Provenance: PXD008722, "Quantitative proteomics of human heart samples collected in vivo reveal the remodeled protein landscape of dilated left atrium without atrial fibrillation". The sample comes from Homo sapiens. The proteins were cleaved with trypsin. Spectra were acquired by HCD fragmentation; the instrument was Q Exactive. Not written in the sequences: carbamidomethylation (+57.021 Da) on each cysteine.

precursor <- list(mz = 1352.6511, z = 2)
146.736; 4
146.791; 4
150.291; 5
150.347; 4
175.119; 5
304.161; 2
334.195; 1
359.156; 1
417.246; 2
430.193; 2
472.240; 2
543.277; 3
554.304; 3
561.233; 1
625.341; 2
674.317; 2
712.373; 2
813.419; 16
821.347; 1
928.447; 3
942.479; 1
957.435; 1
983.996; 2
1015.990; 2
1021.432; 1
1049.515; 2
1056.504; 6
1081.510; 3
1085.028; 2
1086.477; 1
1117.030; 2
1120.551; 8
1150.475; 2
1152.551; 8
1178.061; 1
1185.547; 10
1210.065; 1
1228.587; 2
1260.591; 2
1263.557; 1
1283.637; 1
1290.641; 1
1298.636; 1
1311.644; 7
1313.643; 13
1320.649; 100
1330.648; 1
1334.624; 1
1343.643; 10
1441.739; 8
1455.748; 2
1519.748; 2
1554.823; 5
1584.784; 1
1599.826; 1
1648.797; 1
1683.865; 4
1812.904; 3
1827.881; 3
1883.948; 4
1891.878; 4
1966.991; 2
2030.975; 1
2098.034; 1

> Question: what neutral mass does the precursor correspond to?
It comes to 2703.288 Da, via (m/z − 1.00728) × 2.

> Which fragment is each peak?
y1 +R 175.119, y2 +E 304.161, y3 +L 417.246, y4 +H 554.304, y5 +A 625.341, y6 +S 712.373, y7 +T 813.419, y8 +D 928.447, y9 +Q 1056.504, y10 +E 1185.547, y11 +K 1313.643, y12 +K 1441.739, y13 +L 1554.823, y14 +E 1683.865, y15 +E 1812.904, y16 +A 1883.948, y16++ 942.479, y17 +M(+15.99) 2030.975, y17++ 1015.990, y18++ +M 1081.510, y19++ +A 1117.030, y20++ +A 1152.551, y21++ +D 1210.065, y22++ +T 1260.591, b5 472.240, b6 +A 543.277, b7 +M 674.317, b8 +M(+15.99) 821.347, b10 +AE 1021.432, b11 +E 1150.475, b12 +L 1263.557, b14 +KK 1519.748, b15 +E 1648.797, b17 +QD 1891.878, y17-CH4SO 1966.991, y17-CH4SO++ 983.996, y18-CH4SO 2098.034, y18-CH4SO++ 1049.515, y19-CH4SO++ 1085.028, y20-CH4SO++ 1120.551, y21-CH4SO++ 1178.061, y22-CH4SO++ 1228.587, b10-CH4SO 957.435, b11-CH4SO 1086.477, b14-CH4SO 1455.748, b15-CH4SO 1584.784, b17-CH4SO 1827.881, precursor-CH4SO++ 1320.649, precursor-H2O++ 1343.643, internal TDAA 359.156

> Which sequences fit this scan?
AITDAAMM(+15.99)AEELKKEQDTSAHLER 99%

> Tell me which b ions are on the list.
b5, b6, b7, b8, b10, b11, b12, b14, b15 and b17.

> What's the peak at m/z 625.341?
m/z: 625.341 | Ion: y5 | Description: the last 5 residues (AHLER), charge 1+

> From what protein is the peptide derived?
Myosin-2 (MYH2, Q9UKX2), residues 1764 to 1787 (other genes whose proteins hold it: 8).

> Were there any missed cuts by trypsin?
2, C-terminal to K13 and K14.